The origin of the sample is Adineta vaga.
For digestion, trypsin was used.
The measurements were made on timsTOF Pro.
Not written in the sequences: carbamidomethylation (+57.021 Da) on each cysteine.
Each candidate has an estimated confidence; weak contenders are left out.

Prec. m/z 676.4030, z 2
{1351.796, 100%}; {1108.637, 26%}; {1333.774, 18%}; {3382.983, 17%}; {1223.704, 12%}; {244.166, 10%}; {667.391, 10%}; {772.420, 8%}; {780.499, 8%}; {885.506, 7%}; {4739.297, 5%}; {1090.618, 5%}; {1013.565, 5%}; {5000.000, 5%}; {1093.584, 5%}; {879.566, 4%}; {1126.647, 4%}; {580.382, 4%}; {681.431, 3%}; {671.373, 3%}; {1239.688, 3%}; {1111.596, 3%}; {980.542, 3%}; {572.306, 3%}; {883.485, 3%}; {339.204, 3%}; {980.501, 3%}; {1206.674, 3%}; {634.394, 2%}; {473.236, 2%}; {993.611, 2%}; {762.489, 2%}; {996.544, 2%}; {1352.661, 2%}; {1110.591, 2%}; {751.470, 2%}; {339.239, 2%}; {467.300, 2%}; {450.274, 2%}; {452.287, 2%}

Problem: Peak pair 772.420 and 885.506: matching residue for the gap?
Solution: A residue mass of 113.084, that of leucine or isoleucine (L/I), matches the observed gap of 113.086.

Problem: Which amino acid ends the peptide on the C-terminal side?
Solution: Lysine, i.e. K.

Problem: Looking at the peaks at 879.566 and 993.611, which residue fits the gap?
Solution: With a residue mass of 114.043, asparagine (N) matches the gap of 114.045.

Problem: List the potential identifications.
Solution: KPLQLTVVNDPK
Confidence: near certain
Also possible: none close

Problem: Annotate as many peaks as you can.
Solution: y2 244.17 | y4 473.24 | y5 572.31 | y6 671.37 | y7 772.42 | y8 885.51 | y9 1013.57 | y10 1126.65 | y11 1223.70 | b3 339.24 | b4 467.30 | b5 580.38 | b6 681.43 | b7 780.50 | b8 879.57 | b9 993.61 | b10 1108.64 | y9-NH3 996.54 | y11-NH3 1206.67 | b4-NH3 450.27 | b7-H2O 762.49 | b10-H2O 1090.62 | precursor-H2O 2+ 667.39 | precursor 1351.80 | int PLQ 339.20 | int PLQL 452.29

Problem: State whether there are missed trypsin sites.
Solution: No.